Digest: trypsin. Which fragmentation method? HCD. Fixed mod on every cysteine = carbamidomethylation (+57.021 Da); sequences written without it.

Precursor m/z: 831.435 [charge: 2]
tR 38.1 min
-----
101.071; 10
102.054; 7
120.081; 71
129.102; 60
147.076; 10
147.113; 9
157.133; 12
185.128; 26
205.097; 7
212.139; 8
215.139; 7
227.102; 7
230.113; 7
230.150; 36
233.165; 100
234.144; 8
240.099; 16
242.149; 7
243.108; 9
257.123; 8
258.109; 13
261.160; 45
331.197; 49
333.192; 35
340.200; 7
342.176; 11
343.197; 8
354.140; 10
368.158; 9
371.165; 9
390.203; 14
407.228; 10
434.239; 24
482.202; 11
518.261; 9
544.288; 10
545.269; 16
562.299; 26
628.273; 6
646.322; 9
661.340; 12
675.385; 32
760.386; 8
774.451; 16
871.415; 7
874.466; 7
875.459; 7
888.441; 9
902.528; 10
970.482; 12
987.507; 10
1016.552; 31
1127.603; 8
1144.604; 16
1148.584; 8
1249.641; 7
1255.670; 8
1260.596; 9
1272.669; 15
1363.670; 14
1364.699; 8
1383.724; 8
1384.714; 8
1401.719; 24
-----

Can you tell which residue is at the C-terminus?
Tryptophan, i.e. W.

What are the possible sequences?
{"FLEQQNQVLQTKW": "confident"}

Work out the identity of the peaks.
ion	m/z
imm Q	101.071
imm E	102.054
imm F	120.081
y1	205.097
int. TK-H2O	212.139
int. QT	230.113
int. TK	230.150
a2	233.165
int. EQ-H2O	240.099
int. LQ	242.149
int. QN	243.108
int. QQ	257.123
int. EQ	258.109
b2	261.160
y2	333.192
int. NQV	342.176
int. LQT	343.197
int. QQN	371.165
b3	390.203
y3	434.239
b4	518.261
y4-H2O	544.288
y4-NH3	545.269
y4	562.299
b5	646.322
y5	675.385
y6	774.451
y8	1016.552
y9	1144.604
y10	1272.669
y11	1401.719

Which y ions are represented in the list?
y1, y2, y3, y4, y5, y6, y8, y9, y10 and y11.

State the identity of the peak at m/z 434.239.
That's y3 at m/z 434.239, in other words the last 3 residues (TKW), charge 1+.

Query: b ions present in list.
b2, b3, b4 and b5.

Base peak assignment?
Ion: a2. m/z: 233.165. Corresponds to the first 2 residues (FL), charge 1+, minus CO.